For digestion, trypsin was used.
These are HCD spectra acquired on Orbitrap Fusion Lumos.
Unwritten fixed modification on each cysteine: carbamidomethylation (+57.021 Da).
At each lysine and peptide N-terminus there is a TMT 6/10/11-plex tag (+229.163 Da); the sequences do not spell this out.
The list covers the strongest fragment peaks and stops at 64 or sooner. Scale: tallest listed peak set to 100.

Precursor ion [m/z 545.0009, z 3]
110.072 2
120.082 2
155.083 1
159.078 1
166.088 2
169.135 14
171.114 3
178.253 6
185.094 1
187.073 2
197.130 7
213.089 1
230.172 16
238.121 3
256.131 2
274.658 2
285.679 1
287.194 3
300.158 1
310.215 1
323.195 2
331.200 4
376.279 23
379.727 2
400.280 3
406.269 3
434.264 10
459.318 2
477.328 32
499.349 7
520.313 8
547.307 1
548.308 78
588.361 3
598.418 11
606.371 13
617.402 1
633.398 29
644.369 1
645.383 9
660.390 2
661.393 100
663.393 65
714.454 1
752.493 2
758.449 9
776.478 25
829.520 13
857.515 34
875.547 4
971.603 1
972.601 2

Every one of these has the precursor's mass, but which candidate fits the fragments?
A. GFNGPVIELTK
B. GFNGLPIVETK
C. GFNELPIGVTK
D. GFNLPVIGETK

(D)
The b and y ion matches total 5 for A, 6 for B, 5 for C and 13 for D.

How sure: confident, 99%
Labelled peaks: 120.082 imm F | 159.078 int. GE-28 | 169.135 int. PV-28 | 171.114 int. IG | 187.073 int. GE | 197.130 int. PV | 230.172 intact tag | 287.194 b1 | 300.158 int. IGE | 310.215 int. LPV | 323.195 y4-18^2 | 376.279 y1 | 406.269 a2 | 434.264 b2 | 459.318 y2-18 | 477.328 y2 | 520.313 a3 | 548.308 b3 | 588.361 y3-18 | 606.371 y3 | 633.398 a4 | 644.369 b4-17 | 645.383 y4-18 | 661.393 b4 | 663.393 y4 | 758.449 b5 | 776.478 y5 | 829.520 a6 | 857.515 b6 | 875.547 y6 | 972.601 y7